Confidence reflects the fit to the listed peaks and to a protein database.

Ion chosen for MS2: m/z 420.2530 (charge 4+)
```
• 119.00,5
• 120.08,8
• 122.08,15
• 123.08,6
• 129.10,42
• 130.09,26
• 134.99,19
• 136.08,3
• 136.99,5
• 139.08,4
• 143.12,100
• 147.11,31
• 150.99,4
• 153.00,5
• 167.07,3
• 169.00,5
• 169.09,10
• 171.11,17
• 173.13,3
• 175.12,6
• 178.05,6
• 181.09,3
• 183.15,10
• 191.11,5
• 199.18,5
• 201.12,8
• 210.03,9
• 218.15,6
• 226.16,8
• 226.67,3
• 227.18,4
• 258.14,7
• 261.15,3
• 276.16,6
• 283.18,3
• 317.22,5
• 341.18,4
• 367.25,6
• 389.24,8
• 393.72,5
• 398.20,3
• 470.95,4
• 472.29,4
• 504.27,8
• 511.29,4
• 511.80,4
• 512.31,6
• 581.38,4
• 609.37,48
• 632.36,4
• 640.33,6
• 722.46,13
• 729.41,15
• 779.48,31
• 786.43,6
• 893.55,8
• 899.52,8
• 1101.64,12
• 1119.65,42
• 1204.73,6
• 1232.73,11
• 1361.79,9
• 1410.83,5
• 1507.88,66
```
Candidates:
* GIPIRIELGPKDIEK, 0.99
Modified residues: none | Formula: C76H132N20O22 | Error: +0.2 ppm | Matched intensity: 63% | Backbone bonds with an ion: 10 of 14 | Protein: Putative proline--tRNA ligase YHR020W (YHR020W, P38708) | Order not fixed by the main ion series: G1-I2, I4-E7
What each peak is:
129.10 → y1-18
130.09 → y1-17
143.12 → a2
147.11 → y1
171.11 → b2
226.16 → internal PK
258.14 → y2-18
276.16 → y2
283.18 → internal GPK
341.18 → internal PKD
367.25 → internal PIR
389.24 → y3
393.72 → y7^2+
398.20 → internal GPKD
470.95 → y12^3+
504.27 → y4
609.37 → internal PIRIE
632.36 → y5
722.46 → internal PIRIEL
729.41 → y6
779.48 → b7
786.43 → y7
899.52 → y8
1410.83 → y12
1507.88 → y13

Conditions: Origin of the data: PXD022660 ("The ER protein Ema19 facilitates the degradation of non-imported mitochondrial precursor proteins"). The study covers Chlamydomonas reinhardtii and Saccharomyces cerevisiae. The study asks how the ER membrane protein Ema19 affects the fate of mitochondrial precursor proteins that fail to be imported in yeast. Experimental condition: material: cell lysate; medium: full medium with 2% glucose; extract: GFP-Trap co-immunoprecipitation, on-bead tryptic digest. Enzyme used for proteolysis: trypsin. Analysis was carried out on Q Exactive HF. Fragments with a clear isotope pattern were recalculated as singly charged ions.